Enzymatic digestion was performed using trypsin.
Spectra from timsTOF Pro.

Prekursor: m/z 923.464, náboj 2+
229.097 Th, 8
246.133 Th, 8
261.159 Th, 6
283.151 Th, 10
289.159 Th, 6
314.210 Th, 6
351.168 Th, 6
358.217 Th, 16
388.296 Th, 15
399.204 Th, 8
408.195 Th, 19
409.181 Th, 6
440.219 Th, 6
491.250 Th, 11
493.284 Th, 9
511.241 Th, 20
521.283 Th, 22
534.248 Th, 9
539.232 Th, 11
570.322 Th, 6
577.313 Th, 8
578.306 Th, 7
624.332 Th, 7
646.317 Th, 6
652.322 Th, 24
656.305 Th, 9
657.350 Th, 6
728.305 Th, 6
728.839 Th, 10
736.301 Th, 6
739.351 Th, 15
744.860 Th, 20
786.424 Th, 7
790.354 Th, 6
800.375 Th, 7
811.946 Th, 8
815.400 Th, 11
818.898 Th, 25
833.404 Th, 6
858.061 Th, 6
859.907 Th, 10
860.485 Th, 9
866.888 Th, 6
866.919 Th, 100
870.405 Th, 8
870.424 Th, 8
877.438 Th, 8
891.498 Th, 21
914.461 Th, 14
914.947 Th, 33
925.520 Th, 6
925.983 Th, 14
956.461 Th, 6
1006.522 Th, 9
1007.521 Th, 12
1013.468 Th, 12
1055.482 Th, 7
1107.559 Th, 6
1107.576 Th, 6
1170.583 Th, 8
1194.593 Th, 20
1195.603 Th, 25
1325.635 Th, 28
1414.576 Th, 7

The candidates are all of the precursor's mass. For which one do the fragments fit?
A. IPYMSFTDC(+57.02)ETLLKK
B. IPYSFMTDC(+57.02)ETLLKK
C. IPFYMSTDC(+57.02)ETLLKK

C fits best. Per candidate, the matched b and y ions number 6 for A, 6 for B and 12 for C.

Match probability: 99%
Explained peaks: y3 at 388.296 | y7 at 891.498 | y8 at 1006.522 | y9 at 1107.576 | y10 at 1194.593 | y11 at 1325.635 | y12^2+ at 744.860 | y14^2+ at 866.919 | b3 at 358.217 | b4 at 521.283 | b5 at 652.322 | b6 at 739.351 | a4 at 493.284 | precursor-18^2+ at 914.461 | precursor-17^2+ at 914.947 | internal PFY at 408.195 | internal PFYM at 539.232 | y8 isotope at 1007.521 | y10 isotope at 1195.603